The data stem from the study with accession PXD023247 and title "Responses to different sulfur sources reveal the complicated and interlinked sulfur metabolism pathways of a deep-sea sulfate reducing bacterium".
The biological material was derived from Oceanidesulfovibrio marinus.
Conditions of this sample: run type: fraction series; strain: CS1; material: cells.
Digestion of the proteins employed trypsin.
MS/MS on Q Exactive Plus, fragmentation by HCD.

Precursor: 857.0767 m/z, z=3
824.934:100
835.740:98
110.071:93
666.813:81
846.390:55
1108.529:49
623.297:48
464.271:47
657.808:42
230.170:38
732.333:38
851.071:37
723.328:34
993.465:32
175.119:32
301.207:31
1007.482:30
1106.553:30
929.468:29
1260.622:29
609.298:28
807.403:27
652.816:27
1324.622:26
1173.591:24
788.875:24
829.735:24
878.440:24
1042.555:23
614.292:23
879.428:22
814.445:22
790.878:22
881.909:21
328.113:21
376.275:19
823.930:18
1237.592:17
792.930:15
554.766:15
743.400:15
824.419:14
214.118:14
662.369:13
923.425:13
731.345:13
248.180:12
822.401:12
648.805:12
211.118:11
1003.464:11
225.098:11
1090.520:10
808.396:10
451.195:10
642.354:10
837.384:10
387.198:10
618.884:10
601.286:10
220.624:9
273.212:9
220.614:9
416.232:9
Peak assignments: {"110.071": "H immonium", "175.119": "y1", "225.098": "internal HS", "230.170": "intact tag", "273.212": "a1", "301.207": "b1", "387.198": "y3-CH4SO", "451.195": "y3", "464.271": "b2", "614.292": "b9-H2O 2+", "623.297": "b9 2+", "642.354": "y6-CH4SO", "657.808": "b10-H2O 2+", "662.369": "b4", "666.813": "b10 2+", "723.328": "b11-H2O 2+", "731.345": "y13 2+", "732.333": "b11 2+", "743.400": "y7-CH4SO", "788.875": "b12 2+", "807.403": "y7", "814.445": "y8-CH4SO", "822.401": "b5", "835.740": "parent-CH4SO 3+", "837.384": "b13-H2O 2+", "846.390": "b13 2+", "851.071": "parent-H2O 3+", "878.440": "y8", "879.428": "b6", "881.909": "b14 2+", "923.425": "b15-H2O 2+", "929.468": "y9-CH4SO", "993.465": "y9", "1003.464": "b17 2+", "1007.482": "b7", "1042.555": "y10-CH4SO", "1090.520": "b8-H2O", "1106.553": "y10", "1108.529": "b8", "1173.591": "y11-CH4SO", "1237.592": "y11", "1260.622": "y12-CH4SO", "1324.622": "y12"}
Best candidate: [TMT6plex]-AYPTC[Carbamidomethyl]GQTHSMLDATAAIM[Oxidation]ER
Confidence in the match: 0.99
Could also be: none
Molecular formula: C104[13C]4H174N29[15N]O36S3
Precursor mass error: +4.2 ppm
Intensity explained: 76%
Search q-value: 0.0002
Source protein: MmgE/PrpD family protein (DQK91_02570, A0A6P1ZNL8)
Taxon: Oceanidesulfovibrio marinus
Neutral mass: 2568.208 Da